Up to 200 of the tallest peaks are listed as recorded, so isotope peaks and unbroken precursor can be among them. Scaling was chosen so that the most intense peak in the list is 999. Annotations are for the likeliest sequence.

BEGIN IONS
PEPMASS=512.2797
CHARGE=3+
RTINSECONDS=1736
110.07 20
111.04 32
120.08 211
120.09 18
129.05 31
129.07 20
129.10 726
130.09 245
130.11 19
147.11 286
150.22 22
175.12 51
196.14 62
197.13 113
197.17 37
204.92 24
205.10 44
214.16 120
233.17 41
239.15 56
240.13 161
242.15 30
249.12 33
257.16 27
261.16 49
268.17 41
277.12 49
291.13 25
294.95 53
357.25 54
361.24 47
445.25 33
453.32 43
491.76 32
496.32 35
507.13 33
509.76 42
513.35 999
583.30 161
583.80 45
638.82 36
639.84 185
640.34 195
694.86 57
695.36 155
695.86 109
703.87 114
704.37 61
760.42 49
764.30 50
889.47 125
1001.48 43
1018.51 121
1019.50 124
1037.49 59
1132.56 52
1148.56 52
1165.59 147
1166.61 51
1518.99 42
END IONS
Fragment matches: 120.08 (immonium F) | 129.10 (y1-H2O) | 130.09 (y1-NH3) | 130.11 (y1-H2O iso1) | 147.11 (y1) | 214.16 (internal QI-CO) | 233.17 (internal IF-CO) | 239.15 (b2-H2O) | 240.13 (b2-NH3) | 242.15 (internal QI) | 249.12 (internal FE-CO) | 257.16 (b2) | 261.16 (internal IF) | 277.12 (internal FE) | 361.24 (y3) | 445.25 (y7 2+) | 509.76 (y8 2+) | 583.30 (y9 2+) | 583.80 (y9 2+ iso1) | 639.84 (y10 2+) | 640.34 (y10 2+ iso1) | 694.86 (b11 2+) | 695.36 (y11-NH3 2+) | 695.86 (y11-NH3 2+ iso1) | 703.87 (y11 2+) | 704.37 (y11 2+ iso1) | 760.42 (y6) | 889.47 (y7) | 1018.51 (y8) | 1148.56 (y9-NH3) | 1165.59 (y9)
Potential peptides:
1. KQIFEENRETLK | very strong, 99%
PTMs: none; Formula: C67H111N19O22; Calculated monoisotopic mass: 1533.8151 Da; Backbone bonds with an ion: 8 of 11; Protein: Transmembrane protein 208 (TMEM208, Q9BTX3); Organism: Homo sapiens; Stretches of unproven order: N7-E9, T10-L11

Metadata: The sample was obtained from Homo sapiens. The protein sample was treated with trypsin for digestion. MS2 fragmentation method: HCD.